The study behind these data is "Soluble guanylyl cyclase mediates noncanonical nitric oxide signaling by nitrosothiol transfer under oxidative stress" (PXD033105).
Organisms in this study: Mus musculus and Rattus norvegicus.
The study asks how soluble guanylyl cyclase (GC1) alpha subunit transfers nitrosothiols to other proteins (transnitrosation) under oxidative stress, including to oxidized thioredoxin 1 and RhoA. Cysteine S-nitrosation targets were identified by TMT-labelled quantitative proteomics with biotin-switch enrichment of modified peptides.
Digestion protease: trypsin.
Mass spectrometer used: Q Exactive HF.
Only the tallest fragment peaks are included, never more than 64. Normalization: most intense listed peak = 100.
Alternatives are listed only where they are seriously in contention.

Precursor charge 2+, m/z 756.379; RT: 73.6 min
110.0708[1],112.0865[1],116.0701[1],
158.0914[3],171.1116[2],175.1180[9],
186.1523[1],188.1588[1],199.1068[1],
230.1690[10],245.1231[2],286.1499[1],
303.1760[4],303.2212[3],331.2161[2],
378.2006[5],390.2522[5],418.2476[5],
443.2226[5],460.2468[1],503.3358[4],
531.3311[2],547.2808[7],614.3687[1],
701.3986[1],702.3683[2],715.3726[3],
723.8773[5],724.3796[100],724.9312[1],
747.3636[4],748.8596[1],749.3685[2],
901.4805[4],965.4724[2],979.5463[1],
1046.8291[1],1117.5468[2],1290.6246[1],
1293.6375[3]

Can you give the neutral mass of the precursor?
That works out to 1510.743 Da: (m/z − 1.00728) × 2.

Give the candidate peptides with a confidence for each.
(tmt)-TSLM(ox)SAESPTSR, near certain

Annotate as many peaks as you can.
y1+ +R 175.1180; y4+ +PTS 460.2468; y5+ +S 547.2808; y7+ +AE 747.3636; b1+ +(tmt)-T 331.2161; b2+ +S 418.2476; b3+ +L 531.3311; b7+ 965.4724; y1-NH3+ 158.0914; y2-NH3+ 245.1231; y4-NH3+ 443.2226; y11-CH4SO+ 1117.5468; b4-CH4SO+ 614.3687; b5-CH4SO+ 701.3986; b7-CH4SO+ 901.4805; a1+ 303.2212; a2+ 390.2522; a3+ 503.3358; prec-CH4SO++ 724.3796; imm R-NH3 112.0865; tag ion 230.1690